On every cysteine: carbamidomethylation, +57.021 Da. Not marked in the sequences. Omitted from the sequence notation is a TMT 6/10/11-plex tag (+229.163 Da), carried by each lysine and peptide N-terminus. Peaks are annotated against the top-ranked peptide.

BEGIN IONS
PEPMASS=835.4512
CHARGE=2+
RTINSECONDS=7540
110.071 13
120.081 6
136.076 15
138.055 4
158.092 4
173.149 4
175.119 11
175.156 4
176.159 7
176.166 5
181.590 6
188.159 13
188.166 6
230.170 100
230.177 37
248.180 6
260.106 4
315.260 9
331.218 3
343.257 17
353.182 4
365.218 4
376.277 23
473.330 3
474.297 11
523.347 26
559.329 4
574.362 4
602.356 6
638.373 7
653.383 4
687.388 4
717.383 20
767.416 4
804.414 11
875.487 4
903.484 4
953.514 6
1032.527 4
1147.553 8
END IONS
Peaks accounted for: imm F 120.081, whole tag 230.170, a1 315.260, b1 343.257, y1 376.277, b2 474.297, y2 523.347, a3 574.362, b3 602.356, y3 638.373, b4 717.383, y4 767.416, b5 804.414, a6 875.487, b6 903.484, y6 953.514, b7 1032.527, b8 1147.553
Candidate: IMQDSVEDFK
Match probability: 99%
PTMs: only the fixed ones; Formula: C68[13C]8H122N14[15N]2O23S; Bonds covered: 9 of 9; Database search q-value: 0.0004; Precursor neutral mass: 1668.888 Da; Order taken from the database: none

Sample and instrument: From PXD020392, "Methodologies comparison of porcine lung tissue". The origin of the sample is Sus scrofa domesticus. Lung proteins extracted by boiling in SDS/NP-40 lysis buffer, BCA and in-gel quantitation, TMT 11-plex labelling, peptide fractionation, Orbitrap LC-MS with MS2, SPS-MS3 or RTS-MS3 acquisition. Sample details: material: lung tissue; tmt mix: control and hydrogen sulfide inhalation lung samples; fraction: fraction 4. Cleavage enzyme: trypsin. Acquisition: HCD on Orbitrap Fusion Lumos.